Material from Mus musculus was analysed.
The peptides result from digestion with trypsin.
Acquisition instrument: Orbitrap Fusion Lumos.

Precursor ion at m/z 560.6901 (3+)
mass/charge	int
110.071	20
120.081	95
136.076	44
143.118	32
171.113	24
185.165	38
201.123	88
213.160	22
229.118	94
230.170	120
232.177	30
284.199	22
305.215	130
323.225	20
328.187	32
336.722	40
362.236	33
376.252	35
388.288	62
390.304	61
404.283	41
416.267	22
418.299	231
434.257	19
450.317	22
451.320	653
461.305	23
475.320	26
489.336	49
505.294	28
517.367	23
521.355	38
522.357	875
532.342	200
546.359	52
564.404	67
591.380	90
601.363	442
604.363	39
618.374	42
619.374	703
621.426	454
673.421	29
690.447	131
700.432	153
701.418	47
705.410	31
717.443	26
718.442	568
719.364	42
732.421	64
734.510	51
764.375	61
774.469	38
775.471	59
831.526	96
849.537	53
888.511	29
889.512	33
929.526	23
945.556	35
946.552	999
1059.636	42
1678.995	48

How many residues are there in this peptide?
10 residues in total.

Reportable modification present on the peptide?
Yes, as follows: a TMTpro tag on the N-terminus and a TMTpro tag on K10.

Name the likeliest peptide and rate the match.
[TMTpro]-INSVLDIVAK[TMTpro]
Match confidence: secure

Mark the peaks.
* 946.552 = b(6)
* 522.357 = y(2)
* 619.374 = b(3)
* 451.320 = y(1)
* 718.442 = b(4)
* 621.426 = y(3)
* 601.363 = b(3)-H2O
* 418.299 = b(1)
* 532.342 = b(2)
* 700.432 = b(4)-H2O
* 690.447 = a(4)
* 305.215 = whole tag
* 831.526 = b(5)
* 229.118 = internal-LD
* 591.380 = a(3)
* 201.123 = internal-LD-CO
* 390.304 = a(1)
* 849.537 = y(5)
* 734.510 = y(4)
* 701.418 = b(4)-NH3
* 1059.636 = b(7)
* 185.165 = internal-VL-CO
* 143.118 = internal-VA-CO
* 328.187 = internal-VLD
* 171.113 = internal-VA
* 929.526 = b(6)-NH3
* 284.199 = internal-IVA
* 416.267 = y(5)-H2O²⁺
* 213.160 = internal-VL

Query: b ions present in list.
b1, b2, b3, b4, b5, b6 and b7.

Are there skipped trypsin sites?
No site was missed.

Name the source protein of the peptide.
Raftlin-2 (Rftn2, Q8CHX7), residues 56 to 65.